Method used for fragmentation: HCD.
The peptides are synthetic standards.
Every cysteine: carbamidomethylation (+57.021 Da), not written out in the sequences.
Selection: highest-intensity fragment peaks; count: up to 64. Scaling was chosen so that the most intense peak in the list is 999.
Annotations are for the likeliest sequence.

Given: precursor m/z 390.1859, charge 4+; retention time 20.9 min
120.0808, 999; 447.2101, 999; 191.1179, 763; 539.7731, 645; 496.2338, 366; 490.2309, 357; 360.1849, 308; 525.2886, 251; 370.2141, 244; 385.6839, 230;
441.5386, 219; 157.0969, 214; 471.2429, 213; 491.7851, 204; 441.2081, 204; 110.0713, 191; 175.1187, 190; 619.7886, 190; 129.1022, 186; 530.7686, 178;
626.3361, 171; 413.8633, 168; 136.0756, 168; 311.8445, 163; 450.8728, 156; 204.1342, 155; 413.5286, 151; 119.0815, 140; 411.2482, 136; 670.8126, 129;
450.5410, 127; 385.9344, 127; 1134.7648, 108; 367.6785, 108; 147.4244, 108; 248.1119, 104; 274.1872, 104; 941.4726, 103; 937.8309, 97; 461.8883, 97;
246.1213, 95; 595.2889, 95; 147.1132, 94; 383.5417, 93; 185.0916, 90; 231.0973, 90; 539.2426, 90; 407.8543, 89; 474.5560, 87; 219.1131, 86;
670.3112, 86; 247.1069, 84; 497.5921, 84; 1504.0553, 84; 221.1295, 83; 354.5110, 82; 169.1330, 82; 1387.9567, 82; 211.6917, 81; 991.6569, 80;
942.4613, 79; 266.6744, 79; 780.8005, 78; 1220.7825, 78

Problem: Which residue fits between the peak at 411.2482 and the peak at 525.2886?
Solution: Between the peaks lies a gap of 114.0404, matching asparagine (N), for which the residue mass is 114.0429.

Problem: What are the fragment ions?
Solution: y1 175.1187, y2 274.1872, y3 411.2482, y4 525.2886, y5 626.3361, y6(2+) 370.2141, y8 941.4726, y8(2+) 471.2429, y9(2+) 539.7731, y9(3+) 360.1849, y10(2+) 619.7886, y10(3+) 413.5286, y11(2+) 670.3112, y11(3+) 447.2101, y12(3+) 496.2338, b2 219.1131, y9-H2O(2+) 530.7686, a2 191.1179, p-H2O(4+) 385.6839, imm(H) 110.0713, imm(F) 120.0808, p-H2O(4+) isotope 385.9344, y10(3+) isotope 413.8633, y11(2+) isotope 670.8126

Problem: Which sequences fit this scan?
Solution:
1. AFTCHSDLTNHVR	0.99

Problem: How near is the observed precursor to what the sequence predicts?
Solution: Expected m/z 390.1861; deviation -0.6 ppm.

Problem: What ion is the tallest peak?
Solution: The peak at m/z 120.0808 is the ion imm(F), which here means the immonium ion of phenylalanine.

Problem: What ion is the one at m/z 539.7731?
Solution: m/z 539.7731 is labelled y9(2+), which refers to the last 9 residues (HSDLTNHVR), charge 2+.